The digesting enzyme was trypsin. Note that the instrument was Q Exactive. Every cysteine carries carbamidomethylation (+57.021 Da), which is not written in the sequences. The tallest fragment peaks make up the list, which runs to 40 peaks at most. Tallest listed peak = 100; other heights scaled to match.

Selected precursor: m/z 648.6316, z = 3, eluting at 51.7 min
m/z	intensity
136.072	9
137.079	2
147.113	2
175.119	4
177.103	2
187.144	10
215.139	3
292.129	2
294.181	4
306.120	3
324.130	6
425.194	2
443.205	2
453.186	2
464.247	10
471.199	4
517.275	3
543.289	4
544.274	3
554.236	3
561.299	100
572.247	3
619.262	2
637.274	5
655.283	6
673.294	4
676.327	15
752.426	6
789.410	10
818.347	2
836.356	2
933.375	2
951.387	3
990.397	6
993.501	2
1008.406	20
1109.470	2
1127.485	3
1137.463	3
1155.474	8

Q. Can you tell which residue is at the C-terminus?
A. Arginine, symbol R.

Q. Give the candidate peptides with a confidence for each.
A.
* EGHFTTYN[Deamidated]GFLDPSTTR (secure, 99%)

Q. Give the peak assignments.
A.
y1+: 175.119
y4+: 464.247
y5+: 561.299
y6+: 676.327
y7+: 789.410
y9+: 993.501
b3+: 324.130
b4+: 471.199
b5+: 572.247
b6+: 673.294
b7+: 836.356
b8+: 951.387
b9+: 1008.406
b10+: 1155.474
y5-H2O+: 543.289
y5-NH3+: 544.274
b3-H2O+: 306.120
b4-H2O+: 453.186
b5-H2O+: 554.236
b6-H2O+: 655.283
b7-H2O+: 818.347
b8-H2O+: 933.375
b9-H2O+: 990.397
b10-H2O+: 1137.463
a4+: 443.205
a10+: 1127.485

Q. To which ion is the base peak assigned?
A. That's y5+ at m/z 561.299, in other words the last 5 residues (PSTTR), charge 1+.

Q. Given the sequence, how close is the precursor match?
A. A theoretical m/z of 648.6305 puts the error at +1.7 ppm.

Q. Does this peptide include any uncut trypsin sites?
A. No site was missed.